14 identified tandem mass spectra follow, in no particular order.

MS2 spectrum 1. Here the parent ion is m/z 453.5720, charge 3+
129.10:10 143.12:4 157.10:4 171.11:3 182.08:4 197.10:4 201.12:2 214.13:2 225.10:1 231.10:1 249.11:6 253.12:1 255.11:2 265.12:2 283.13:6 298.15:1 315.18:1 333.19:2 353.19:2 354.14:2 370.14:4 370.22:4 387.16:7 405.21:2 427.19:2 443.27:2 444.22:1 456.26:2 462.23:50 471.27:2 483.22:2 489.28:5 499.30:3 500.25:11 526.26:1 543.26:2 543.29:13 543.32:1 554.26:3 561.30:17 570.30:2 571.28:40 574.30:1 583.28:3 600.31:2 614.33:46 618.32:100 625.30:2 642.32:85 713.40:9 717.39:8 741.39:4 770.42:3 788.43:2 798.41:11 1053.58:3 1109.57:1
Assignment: DRDLAAVGVGRTE (high)
Mods: none
Mass error: -0.6 ppm
Matched intensity: 89%
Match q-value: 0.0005
Precursor neutral mass: 1357.694 Da
Residues the ladder does not order: D1-D3, T12-E13
Assignments:
| m/z | ion |
|---|---|
| 129.10 | internal VG-CO |
| 143.12 | internal AV-CO |
| 157.10 | internal VG |
| 171.11 | internal AV |
| 214.13 | internal GR |
| 231.10 | y2-H2O |
| 249.11 | y2 |
| 255.11 | b2-NH3 |
| 315.18 | internal GRT |
| 370.14 | b3-NH3 |
| 370.22 | internal GVGR |
| 387.16 | b3 |
| 405.21 | y3 |
| 444.22 | y4-H2O |
| 456.26 | internal RDLA |
| 462.23 | y4 |
| 483.22 | b4-NH3 |
| 500.25 | b4 |
| 543.29 | y5-H2O |
| 554.26 | b5-NH3 |
| 561.30 | y5 |
| 571.28 | b5 |
| 600.31 | y6-H2O |
| 614.33 | a6 |
| 618.32 | y6 |
| 625.30 | b6-NH3 |
| 642.32 | b6 |
| 713.40 | a7 |
| 717.39 | y7 |
| 741.39 | b7 |
| 770.42 | y8-H2O |
| 788.43 | y8 |
| 798.41 | b8 |

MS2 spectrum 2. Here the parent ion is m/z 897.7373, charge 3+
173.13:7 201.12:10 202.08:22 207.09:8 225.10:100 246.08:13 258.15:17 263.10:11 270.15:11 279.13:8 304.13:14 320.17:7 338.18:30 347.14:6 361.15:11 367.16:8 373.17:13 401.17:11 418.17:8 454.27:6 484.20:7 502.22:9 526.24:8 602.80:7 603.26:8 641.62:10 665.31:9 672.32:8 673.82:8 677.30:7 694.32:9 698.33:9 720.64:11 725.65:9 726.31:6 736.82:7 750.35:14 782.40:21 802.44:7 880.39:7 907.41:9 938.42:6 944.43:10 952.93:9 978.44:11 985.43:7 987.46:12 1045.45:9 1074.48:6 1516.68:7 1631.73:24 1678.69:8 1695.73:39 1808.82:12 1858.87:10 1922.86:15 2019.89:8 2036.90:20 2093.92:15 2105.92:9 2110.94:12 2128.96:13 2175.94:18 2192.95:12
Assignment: SHLNQNTSGRHNSM[Oxidation]DLNNSSISNF selected as M+1 (fairly high)
Mods: oxidation on M14
Matched intensity: 55%
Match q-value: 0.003
Precursor neutral mass: 2690.190 Da (M+1 peak)
Residues the ladder does not order: S1-H2, N4-Q5, T7-N12, S13-D15, S19-I21, S22-F24
Assignments:
| m/z | ion |
|---|---|
| 173.13 | internal SI-CO |
| 201.12 | internal SI |
| 202.08 | internal NS |
| 207.09 | b2-H2O |
| 225.10 | b2 |
| 263.10 | y2-NH3 |
| 320.17 | b3-H2O |
| 338.18 | b3 |
| 367.16 | y3 |
| 665.31 | b12-NH3^2 |
| 673.82 | b12^2 |
| 677.30 | b6-NH3 |
| 694.32 | b6 |
| 750.35 | y7-H2O |
| 952.93 | b17-H2O^2 |
| 1631.73 | b15-CH4SO |
| 1678.69 | b15-NH3 |
| 1695.73 | b15 |
| 1808.82 | b16 |
| 1858.87 | b17-CH4SO |
| 1922.86 | b17 |
| 2019.89 | b18-NH3 |
| 2036.90 | b18 |
| 2093.92 | y19-NH3 |
| 2105.92 | b19-H2O |
| 2110.94 | y19 |
| 2192.95 | b20-H2O |

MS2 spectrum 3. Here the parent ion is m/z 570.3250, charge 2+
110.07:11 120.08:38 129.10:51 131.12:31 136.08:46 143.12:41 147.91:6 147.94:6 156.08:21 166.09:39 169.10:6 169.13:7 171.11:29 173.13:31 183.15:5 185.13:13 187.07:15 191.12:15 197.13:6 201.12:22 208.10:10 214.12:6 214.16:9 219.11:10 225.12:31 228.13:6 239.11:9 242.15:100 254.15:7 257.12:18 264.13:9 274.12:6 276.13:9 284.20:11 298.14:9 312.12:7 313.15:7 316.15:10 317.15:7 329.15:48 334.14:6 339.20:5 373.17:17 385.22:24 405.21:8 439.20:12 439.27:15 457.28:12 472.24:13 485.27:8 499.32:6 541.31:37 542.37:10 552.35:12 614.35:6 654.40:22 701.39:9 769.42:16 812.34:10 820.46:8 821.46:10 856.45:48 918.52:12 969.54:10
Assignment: GLLSDIGVKTH (high)
Mods: none
Mass error: +0.7 ppm
Matched intensity: 31%
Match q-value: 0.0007
Precursor neutral mass: 1138.635 Da
Residues the ladder does not order: G1-L2, G7-V8
Assignments:
| m/z | ion |
|---|---|
| 110.07 | immonium H |
| 143.12 | a2 |
| 156.08 | y1 |
| 171.11 | b2 |
| 239.11 | y2-H2O |
| 257.12 | y2 |
| 284.20 | b3 |
| 298.14 | internal LSD-H2O |
| 316.15 | internal LSD |
| 373.17 | internal SDIG |
| 385.22 | y3 |
| 485.27 | y9^2 |
| 541.31 | y5 |
| 654.40 | y6 |
| 769.42 | y7 |
| 856.45 | y8 |
| 969.54 | y9 |

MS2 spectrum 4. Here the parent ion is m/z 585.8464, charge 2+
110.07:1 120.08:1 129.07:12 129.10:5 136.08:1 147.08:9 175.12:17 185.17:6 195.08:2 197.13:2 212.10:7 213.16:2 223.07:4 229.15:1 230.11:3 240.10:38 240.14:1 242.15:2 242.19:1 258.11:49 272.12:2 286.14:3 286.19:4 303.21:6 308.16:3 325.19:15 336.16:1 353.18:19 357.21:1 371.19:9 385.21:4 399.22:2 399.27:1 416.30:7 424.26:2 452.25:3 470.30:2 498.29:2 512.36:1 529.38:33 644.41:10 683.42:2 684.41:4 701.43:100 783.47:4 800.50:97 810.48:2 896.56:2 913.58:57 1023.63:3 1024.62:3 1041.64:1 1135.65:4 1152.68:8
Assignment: EQIVGDLIKR (high)
Mods: none
Mass error: +1.2 ppm
Matched intensity: 85%
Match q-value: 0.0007
Precursor neutral mass: 1169.678 Da
Residues the ladder does not order: none
Assignments:
| m/z | ion |
|---|---|
| 175.12 | y1 |
| 185.17 | internal IV-CO |
| 213.16 | internal IV |
| 230.11 | a2 |
| 240.10 | b2-H2O |
| 242.15 | internal QI |
| 242.19 | internal IK |
| 258.11 | b2 |
| 272.12 | internal VGD |
| 286.14 | internal GDL |
| 286.19 | y2-NH3 |
| 303.21 | y2 |
| 353.18 | b3-H2O |
| 371.19 | b3 |
| 385.21 | internal IVGD |
| 399.22 | internal GDLI |
| 399.27 | y3-NH3 |
| 416.30 | y3 |
| 452.25 | b4-H2O |
| 470.30 | internal DLIK |
| 512.36 | y4-NH3 |
| 529.38 | y4 |
| 644.41 | y5 |
| 683.42 | y6-H2O |
| 684.41 | y6-NH3 |
| 701.43 | y6 |
| 783.47 | y7-NH3 |
| 800.50 | y7 |
| 896.56 | y8-NH3 |
| 913.58 | y8 |
| 1023.63 | y9-H2O |
| 1024.62 | y9-NH3 |
| 1041.64 | y9 |

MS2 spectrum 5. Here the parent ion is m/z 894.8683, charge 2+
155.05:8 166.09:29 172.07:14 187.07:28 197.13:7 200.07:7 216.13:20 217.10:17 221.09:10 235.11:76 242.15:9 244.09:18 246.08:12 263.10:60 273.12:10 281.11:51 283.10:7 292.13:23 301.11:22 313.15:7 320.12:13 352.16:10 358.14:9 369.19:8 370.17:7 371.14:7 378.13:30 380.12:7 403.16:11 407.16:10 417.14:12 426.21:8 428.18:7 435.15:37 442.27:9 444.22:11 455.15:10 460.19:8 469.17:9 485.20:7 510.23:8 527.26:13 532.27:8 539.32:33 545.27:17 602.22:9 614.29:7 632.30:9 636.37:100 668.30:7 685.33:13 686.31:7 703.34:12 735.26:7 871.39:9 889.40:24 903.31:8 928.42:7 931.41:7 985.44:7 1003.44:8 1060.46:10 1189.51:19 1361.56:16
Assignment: GNSKGTSAGEGGGEGN[Deamidated]FDF (fairly high)
Mods: deamidation on N16
Mass error: -0.8 ppm
Matched intensity: 48%
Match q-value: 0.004
Precursor neutral mass: 1787.722 Da
Residues the ladder does not order: G1-N2, S3-G5, G9-E10, G15-N16
Assignments:
| m/z | ion |
|---|---|
| 155.05 | b2-NH3 |
| 166.09 | y1 |
| 172.07 | b2 |
| 244.09 | internal GEG |
| 263.10 | y2-H2O |
| 281.11 | y2 |
| 301.11 | internal GEGG |
| 320.12 | internal GN[Deamidated]F |
| 369.19 | b4-H2O |
| 370.17 | b4-NH3 |
| 378.13 | internal N[Deamidated]FD |
| 426.21 | b5-H2O |
| 428.18 | y3 |
| 435.15 | internal GN[Deamidated]FD |
| 444.22 | b5 |
| 527.26 | b6-H2O |
| 545.27 | b6 |
| 614.29 | b7-H2O |
| 632.30 | b7 |
| 685.33 | b8-H2O |
| 686.31 | b8-NH3 |
| 703.34 | b8 |
| 871.39 | b10-H2O |
| 889.40 | b10 |
| 985.44 | b12-H2O |
| 1003.44 | b12 |
| 1060.46 | b13 |
| 1189.51 | b14 |
| 1361.56 | b16 |

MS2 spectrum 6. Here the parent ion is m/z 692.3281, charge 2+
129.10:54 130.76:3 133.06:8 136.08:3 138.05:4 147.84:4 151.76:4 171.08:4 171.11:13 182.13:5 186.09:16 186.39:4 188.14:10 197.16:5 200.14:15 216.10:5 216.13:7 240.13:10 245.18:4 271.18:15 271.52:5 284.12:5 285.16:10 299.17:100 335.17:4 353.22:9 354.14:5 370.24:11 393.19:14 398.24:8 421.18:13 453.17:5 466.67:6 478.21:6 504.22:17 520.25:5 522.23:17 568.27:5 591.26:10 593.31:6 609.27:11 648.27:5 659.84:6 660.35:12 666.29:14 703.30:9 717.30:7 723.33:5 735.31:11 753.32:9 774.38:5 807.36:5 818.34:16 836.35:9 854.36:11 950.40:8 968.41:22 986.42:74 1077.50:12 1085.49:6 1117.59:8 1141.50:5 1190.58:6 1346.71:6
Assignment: LGQVPADHTSGSTN (fairly high)
Mods: none
Mass error: -0.7 ppm
Matched intensity: 45%
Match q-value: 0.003
Precursor neutral mass: 1382.642 Da
Residues the ladder does not order: L1-G2, P5-D7, H8-T13
Assignments:
| m/z | ion |
|---|---|
| 133.06 | y1 |
| 171.11 | b2 |
| 216.10 | y2-H2O |
| 271.18 | a3 |
| 284.12 | internal PAD |
| 285.16 | internal GQV |
| 299.17 | b3 |
| 354.14 | internal DHT |
| 370.24 | a4 |
| 398.24 | b4 |
| 421.18 | internal PADH |
| 522.23 | internal PADHT |
| 609.27 | internal PADHTS |
| 703.30 | y7 |
| 968.41 | y10-H2O |
| 986.42 | y10 |
| 1085.49 | y11 |

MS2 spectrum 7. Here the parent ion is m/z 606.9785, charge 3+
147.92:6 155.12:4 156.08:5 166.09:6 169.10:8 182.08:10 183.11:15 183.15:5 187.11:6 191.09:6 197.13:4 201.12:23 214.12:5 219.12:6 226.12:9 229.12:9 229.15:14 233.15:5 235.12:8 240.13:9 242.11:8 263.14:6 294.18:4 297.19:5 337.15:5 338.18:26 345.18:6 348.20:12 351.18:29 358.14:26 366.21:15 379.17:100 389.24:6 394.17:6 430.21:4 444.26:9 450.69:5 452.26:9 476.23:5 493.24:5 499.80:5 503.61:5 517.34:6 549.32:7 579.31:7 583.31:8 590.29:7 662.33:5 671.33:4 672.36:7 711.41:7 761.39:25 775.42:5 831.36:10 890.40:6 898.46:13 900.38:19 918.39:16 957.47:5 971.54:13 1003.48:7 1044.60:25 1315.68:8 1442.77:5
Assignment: EVM[Oxidation]VEDKPVEEKKEL selected as M+1 (fairly high)
Mods: oxidation on M3
Matched intensity: 15%
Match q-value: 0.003
Precursor neutral mass: 1817.914 Da (M+1 peak)
Residues the ladder does not order: E1-V2, E5-K7, P8-V9, K13-L15
Assignments:
| m/z | ion |
|---|---|
| 201.12 | a2 |
| 229.12 | b2 |
| 358.14 | b3-H2O |
| 389.24 | y3 |
| 517.34 | y4 |
| 672.36 | y11^2 |
| 775.42 | y6 |
| 971.54 | y8 |
| 1442.77 | y12 |

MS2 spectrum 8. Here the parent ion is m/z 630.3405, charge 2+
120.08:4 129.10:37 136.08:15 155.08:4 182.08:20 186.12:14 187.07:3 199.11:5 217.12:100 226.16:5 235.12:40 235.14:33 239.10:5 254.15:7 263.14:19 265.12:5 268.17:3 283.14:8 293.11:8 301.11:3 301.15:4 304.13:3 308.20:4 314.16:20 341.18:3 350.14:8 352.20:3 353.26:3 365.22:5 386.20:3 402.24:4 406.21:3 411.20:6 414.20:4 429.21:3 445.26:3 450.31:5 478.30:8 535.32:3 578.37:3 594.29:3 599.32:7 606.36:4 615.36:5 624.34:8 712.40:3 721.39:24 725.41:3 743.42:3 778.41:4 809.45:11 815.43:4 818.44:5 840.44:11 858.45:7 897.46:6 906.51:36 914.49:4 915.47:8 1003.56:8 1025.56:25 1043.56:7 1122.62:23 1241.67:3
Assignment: HPPIGIGADGKPT (high)
Mods: none
Mass error: -0.4 ppm
Matched intensity: 50%
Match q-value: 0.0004
Precursor neutral mass: 1258.666 Da
Residues the ladder does not order: P3-I4, G5-I6, G7-A8, P12-T13
Assignments:
| m/z | ion |
|---|---|
| 186.12 | internal GK |
| 187.07 | internal AD |
| 199.11 | y2-H2O |
| 217.12 | y2 |
| 226.16 | internal KP |
| 235.12 | b2 |
| 268.17 | internal PIG |
| 301.11 | internal GADG |
| 301.15 | internal DGK |
| 308.20 | internal PPI |
| 314.16 | b3-H2O |
| 365.22 | internal PPIG |
| 402.24 | y4 |
| 445.26 | b4 |
| 478.30 | internal PPIGI |
| 535.32 | internal PPIGIG |
| 615.36 | b6 |
| 725.41 | b8-H2O |
| 743.42 | b8 |
| 815.43 | y9 |
| 840.44 | b9-H2O |
| 858.45 | b9 |
| 897.46 | b10-H2O |
| 915.47 | b10 |
| 1025.56 | y11 |
| 1043.56 | b11 |
| 1122.62 | y12 |

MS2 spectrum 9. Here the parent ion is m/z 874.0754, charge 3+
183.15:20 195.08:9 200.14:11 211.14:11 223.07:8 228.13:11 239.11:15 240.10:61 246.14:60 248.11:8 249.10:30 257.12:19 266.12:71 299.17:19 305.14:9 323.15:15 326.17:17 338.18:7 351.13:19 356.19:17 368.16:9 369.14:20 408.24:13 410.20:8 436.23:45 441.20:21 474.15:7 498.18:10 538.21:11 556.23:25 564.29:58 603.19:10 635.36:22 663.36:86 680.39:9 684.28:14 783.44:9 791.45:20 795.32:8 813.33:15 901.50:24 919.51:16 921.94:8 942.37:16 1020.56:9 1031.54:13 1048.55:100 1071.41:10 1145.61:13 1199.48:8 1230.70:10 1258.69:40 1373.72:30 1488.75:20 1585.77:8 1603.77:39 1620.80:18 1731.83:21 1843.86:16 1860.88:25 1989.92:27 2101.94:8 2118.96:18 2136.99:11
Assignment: HQGIQVKQEPIDDDQEEEQQVQ (high)
Mods: none
Mass error: -0.2 ppm
Matched intensity: 78%
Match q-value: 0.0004
Precursor neutral mass: 2619.204 Da
Residues the ladder does not order: H1-Q2, V21-Q22
Assignments:
| m/z | ion |
|---|---|
| 183.15 | internal PI-CO |
| 211.14 | internal PI |
| 228.13 | y2-H2O |
| 246.14 | y2 |
| 248.11 | b2-H2O |
| 249.10 | b2-NH3 |
| 257.12 | internal QQ |
| 266.12 | b2 |
| 299.17 | internal QGI |
| 305.14 | b3-H2O |
| 323.15 | b3 |
| 326.17 | internal PID |
| 356.19 | y3-H2O |
| 408.24 | a4 |
| 436.23 | b4 |
| 441.20 | internal PIDD |
| 474.15 | internal DDDQ |
| 556.23 | internal PIDDD |
| 564.29 | b5 |
| 635.36 | a6 |
| 663.36 | b6 |
| 684.28 | internal PIDDDQ |
| 791.45 | b7 |
| 901.50 | b8-H2O |
| 919.51 | b8 |
| 921.94 | b16-H2O^2 |
| 1020.56 | a9 |
| 1031.54 | b9-NH3 |
| 1048.55 | b9 |
| 1145.61 | b10 |
| 1230.70 | a11 |
| 1258.69 | b11 |
| 1373.72 | b12 |
| 1488.75 | b13 |
| 1585.77 | b14-H2O |
| 1603.77 | b14 |
| 1731.83 | b15 |
| 1843.86 | b16-NH3 |
| 1860.88 | b16 |
| 1989.92 | b17 |
| 2101.94 | b18-NH3 |
| 2118.96 | b18 |

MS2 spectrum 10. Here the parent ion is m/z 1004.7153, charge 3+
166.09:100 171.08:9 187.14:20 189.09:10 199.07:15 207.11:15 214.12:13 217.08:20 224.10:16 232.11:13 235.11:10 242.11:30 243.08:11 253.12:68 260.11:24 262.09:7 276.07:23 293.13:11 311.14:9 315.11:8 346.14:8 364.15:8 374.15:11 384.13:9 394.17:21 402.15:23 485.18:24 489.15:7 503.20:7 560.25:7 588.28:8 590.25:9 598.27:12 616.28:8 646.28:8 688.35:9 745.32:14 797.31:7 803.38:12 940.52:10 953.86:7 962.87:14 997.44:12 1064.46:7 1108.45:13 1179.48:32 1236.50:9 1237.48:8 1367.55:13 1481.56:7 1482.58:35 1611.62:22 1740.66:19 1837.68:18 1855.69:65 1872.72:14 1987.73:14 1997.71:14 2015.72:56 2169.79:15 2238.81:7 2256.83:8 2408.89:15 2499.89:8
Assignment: VC[Carbamidomethyl]DGKKDC[Carbamidomethyl]TDGMDEEDC[Carbamidomethyl]PGSC[Carbamidomethyl]TIESF (high)
Mods: carbamidomethylation on C2, carbamidomethylation on C8, carbamidomethylation on C17 and carbamidomethylation on C21
Mass error: +0.2 ppm
Matched intensity: 73%
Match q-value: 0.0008
Precursor neutral mass: 3011.124 Da
Residues the ladder does not order: V1-C2, D3-K5, C8-T9, P18-G19, C21-E24
Assignments:
| m/z | ion |
|---|---|
| 166.09 | y1 |
| 189.09 | internal TD-CO |
| 199.07 | internal TD-H2O |
| 217.08 | internal TD |
| 224.10 | internal PGS-H2O |
| 232.11 | a2 |
| 235.11 | y2-H2O |
| 242.11 | internal PGS |
| 253.12 | y2 |
| 260.11 | b2 |
| 262.09 | internal C[Carbamidomethyl]T |
| 276.07 | internal C[Carbamidomethyl]D |
| 315.11 | internal C[Carbamidomethyl]PG |
| 364.15 | y3-H2O |
| 402.15 | internal C[Carbamidomethyl]PGS |
| 489.15 | internal DEED |
| 503.20 | internal PGSC[Carbamidomethyl]T |
| 560.25 | b5 |
| 590.25 | b10^2 |
| 616.28 | internal PGSC[Carbamidomethyl]TI |
| 688.35 | b6 |
| 797.31 | b14-H2O^2 |
| 803.38 | b7 |
| 997.44 | y9 |
| 1064.46 | b9 |
| 1179.48 | b10 |
| 1236.50 | b11 |
| 1367.55 | b12 |
| 1482.58 | b13 |
| 1611.62 | b14 |
| 1740.66 | b15 |
| 1837.68 | b16-H2O |
| 1855.69 | b16 |
| 1987.73 | a17 |
| 1997.71 | b17-H2O |
| 2015.72 | b17 |
| 2169.79 | b19 |
| 2238.81 | b20-H2O |
| 2256.83 | b20 |
| 2499.89 | b22-H2O |

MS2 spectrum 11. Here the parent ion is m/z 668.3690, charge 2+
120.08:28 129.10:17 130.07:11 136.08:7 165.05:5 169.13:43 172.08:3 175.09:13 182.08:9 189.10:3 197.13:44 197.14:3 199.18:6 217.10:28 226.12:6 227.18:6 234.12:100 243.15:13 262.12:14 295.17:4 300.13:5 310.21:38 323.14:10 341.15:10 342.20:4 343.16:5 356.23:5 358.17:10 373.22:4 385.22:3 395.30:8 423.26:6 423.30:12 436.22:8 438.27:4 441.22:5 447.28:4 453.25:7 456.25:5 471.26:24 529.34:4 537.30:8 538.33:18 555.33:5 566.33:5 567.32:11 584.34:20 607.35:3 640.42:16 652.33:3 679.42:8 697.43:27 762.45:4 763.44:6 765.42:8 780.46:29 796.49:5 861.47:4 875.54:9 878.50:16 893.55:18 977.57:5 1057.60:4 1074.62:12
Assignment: NFPVLIDNKIY (high)
Mods: none
Mass error: +0.0 ppm
Matched intensity: 45%
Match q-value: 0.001
Precursor neutral mass: 1334.723 Da
Residues the ladder does not order: N1-F2
Assignments:
| m/z | ion |
|---|---|
| 120.08 | immonium F |
| 136.08 | immonium Y |
| 182.08 | y1 |
| 234.12 | a2 |
| 262.12 | b2 |
| 295.17 | y2 |
| 310.21 | internal PVL |
| 342.20 | internal LID |
| 343.16 | internal IDN |
| 356.23 | internal NKI |
| 358.17 | internal DNK |
| 423.26 | y3 |
| 423.30 | internal PVLI |
| 441.22 | b4-NH3 |
| 456.25 | internal LIDN |
| 471.26 | internal IDNK |
| 537.30 | y4 |
| 538.33 | internal PVLID |
| 652.33 | y5 |
| 765.42 | y6 |
| 861.47 | y7-NH3 |
| 878.50 | y7 |
| 977.57 | y8 |
| 1057.60 | y9-NH3 |
| 1074.62 | y9 |

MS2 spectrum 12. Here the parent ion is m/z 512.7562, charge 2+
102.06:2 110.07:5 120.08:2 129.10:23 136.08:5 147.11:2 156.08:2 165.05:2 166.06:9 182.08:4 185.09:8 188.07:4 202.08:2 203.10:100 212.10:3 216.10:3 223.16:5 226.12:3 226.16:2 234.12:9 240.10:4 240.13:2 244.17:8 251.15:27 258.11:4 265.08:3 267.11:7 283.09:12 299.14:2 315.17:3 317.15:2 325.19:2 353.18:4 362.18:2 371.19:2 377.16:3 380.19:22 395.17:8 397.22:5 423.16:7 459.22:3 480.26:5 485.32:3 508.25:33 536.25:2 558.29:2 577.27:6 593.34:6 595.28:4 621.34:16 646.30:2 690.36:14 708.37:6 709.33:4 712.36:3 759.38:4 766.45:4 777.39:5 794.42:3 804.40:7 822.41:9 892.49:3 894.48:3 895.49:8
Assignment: IHEQLSNPS (high)
Mods: none
Mass error: -0.7 ppm
Matched intensity: 65%
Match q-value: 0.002
Precursor neutral mass: 1023.498 Da
Residues the ladder does not order: I1-H2, P8-S9
Assignments:
| m/z | ion |
|---|---|
| 102.06 | immonium E |
| 110.07 | immonium H |
| 185.09 | y2-H2O |
| 202.08 | internal SN |
| 203.10 | y2 |
| 212.10 | internal NP |
| 223.16 | a2 |
| 240.10 | internal EQ-H2O |
| 251.15 | b2 |
| 258.11 | internal EQ |
| 267.11 | internal HE |
| 299.14 | y3-H2O |
| 315.17 | internal LSN |
| 317.15 | y3 |
| 353.18 | internal EQL-H2O |
| 362.18 | b3-H2O |
| 371.19 | internal EQL |
| 377.16 | internal HEQ-H2O |
| 380.19 | b3 |
| 395.17 | internal HEQ |
| 480.26 | a4 |
| 508.25 | b4 |
| 593.34 | a5 |
| 621.34 | b5 |
| 690.36 | b6-H2O |
| 708.37 | b6 |
| 794.42 | a7 |
| 804.40 | b7-H2O |
| 822.41 | b7 |

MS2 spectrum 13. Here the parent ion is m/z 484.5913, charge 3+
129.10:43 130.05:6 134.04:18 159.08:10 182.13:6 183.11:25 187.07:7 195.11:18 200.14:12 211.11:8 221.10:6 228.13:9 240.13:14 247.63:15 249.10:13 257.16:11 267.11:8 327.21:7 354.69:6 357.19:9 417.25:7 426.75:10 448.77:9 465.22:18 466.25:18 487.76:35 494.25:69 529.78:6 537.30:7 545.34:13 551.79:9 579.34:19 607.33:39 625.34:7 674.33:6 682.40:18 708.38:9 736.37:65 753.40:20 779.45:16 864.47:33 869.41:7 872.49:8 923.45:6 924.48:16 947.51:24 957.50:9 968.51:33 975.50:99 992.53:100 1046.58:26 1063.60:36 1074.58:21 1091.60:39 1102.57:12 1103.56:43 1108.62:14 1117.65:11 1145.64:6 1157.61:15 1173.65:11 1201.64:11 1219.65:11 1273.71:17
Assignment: AREHLEKQVQVD (high)
Mods: none
Mass error: -0.5 ppm
Matched intensity: 56%
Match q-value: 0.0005
Precursor neutral mass: 1450.752 Da
Residues the ladder does not order: A1-E3
Assignments:
| m/z | ion |
|---|---|
| 134.04 | y1 |
| 200.14 | internal QV-CO |
| 228.13 | internal QV |
| 247.63 | b4^2 |
| 249.10 | internal EH-H2O |
| 257.16 | internal KQ |
| 267.11 | internal EH |
| 357.19 | b3 |
| 466.25 | a4 |
| 487.76 | b8-H2O^2 |
| 494.25 | b4 |
| 537.30 | b9-H2O^2 |
| 579.34 | a5 |
| 607.33 | b5 |
| 708.38 | a6 |
| 736.37 | b6 |
| 864.47 | b7 |
| 975.50 | b8-NH3 |
| 992.53 | b8 |
| 1063.60 | a9 |
| 1074.58 | b9-NH3 |
| 1091.60 | b9 |
| 1201.64 | b10-H2O |
| 1219.65 | b10 |

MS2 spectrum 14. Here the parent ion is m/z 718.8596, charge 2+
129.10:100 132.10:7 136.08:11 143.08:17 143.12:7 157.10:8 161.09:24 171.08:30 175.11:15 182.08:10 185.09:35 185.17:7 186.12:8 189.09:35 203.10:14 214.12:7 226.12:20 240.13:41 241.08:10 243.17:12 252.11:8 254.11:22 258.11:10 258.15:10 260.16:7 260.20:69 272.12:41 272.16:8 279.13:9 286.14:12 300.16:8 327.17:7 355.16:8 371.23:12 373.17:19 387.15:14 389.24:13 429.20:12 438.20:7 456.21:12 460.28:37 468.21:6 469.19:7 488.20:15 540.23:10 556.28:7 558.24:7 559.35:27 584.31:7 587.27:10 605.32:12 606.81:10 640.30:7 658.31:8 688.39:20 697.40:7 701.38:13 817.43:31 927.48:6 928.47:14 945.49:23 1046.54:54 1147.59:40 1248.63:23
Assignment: STTTTQEEVAEKL (high)
Mods: none
Mass error: +0.3 ppm
Matched intensity: 63%
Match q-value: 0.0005
Precursor neutral mass: 1435.705 Da
Residues the ladder does not order: S1-T2
Assignments:
| m/z | ion |
|---|---|
| 132.10 | y1 |
| 161.09 | a2 |
| 171.08 | b2-H2O |
| 175.11 | internal TT-CO |
| 185.09 | internal TT-H2O |
| 189.09 | b2 |
| 203.10 | internal TT |
| 240.13 | internal EK-H2O |
| 243.17 | y2-NH3 |
| 258.11 | internal QE |
| 258.15 | internal EK |
| 260.20 | y2 |
| 272.12 | b3-H2O |
| 300.16 | internal EVA |
| 371.23 | y3-H2O |
| 373.17 | b4-H2O |
| 387.15 | internal QEE |
| 389.24 | y3 |
| 429.20 | internal EEVA |
| 460.28 | y4 |
| 488.20 | internal TQEE |
| 559.35 | y5 |
| 688.39 | y6 |
| 817.43 | y7 |
| 927.48 | y8-H2O |
| 928.47 | y8-NH3 |
| 945.49 | y8 |
| 1046.54 | y9 |
| 1147.59 | y10 |
| 1248.63 | y11 |

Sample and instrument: In terms of species, the sample is from Caenorhabditis elegans. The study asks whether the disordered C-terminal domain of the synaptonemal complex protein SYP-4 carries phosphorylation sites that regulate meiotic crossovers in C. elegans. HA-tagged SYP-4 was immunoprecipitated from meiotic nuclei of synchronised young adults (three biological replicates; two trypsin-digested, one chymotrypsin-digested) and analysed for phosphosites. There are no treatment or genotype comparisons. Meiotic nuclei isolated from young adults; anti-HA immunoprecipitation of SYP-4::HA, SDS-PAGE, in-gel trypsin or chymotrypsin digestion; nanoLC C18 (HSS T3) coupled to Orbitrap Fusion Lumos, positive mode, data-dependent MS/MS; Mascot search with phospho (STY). The proteins had been digested by chymotrypsin.